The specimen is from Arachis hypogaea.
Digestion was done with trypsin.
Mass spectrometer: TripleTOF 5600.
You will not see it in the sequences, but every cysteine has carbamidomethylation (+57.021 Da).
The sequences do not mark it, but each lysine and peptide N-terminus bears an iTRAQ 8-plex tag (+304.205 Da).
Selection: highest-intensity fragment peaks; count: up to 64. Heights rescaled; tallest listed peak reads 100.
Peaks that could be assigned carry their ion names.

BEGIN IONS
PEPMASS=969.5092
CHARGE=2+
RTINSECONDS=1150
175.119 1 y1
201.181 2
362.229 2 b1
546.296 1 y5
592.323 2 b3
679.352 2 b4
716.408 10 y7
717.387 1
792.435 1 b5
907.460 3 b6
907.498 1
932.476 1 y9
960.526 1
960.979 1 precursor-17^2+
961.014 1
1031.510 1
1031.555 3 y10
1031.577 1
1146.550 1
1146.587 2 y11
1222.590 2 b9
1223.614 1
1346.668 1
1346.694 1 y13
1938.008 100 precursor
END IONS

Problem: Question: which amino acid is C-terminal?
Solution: R, arginine.

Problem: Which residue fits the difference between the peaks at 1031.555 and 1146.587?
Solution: The difference is 115.032, which corresponds to aspartate (D), residue mass 115.027.

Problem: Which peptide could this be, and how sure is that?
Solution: GTESIDVTDAVGSNIR
P(correct): 99%
Could also be: none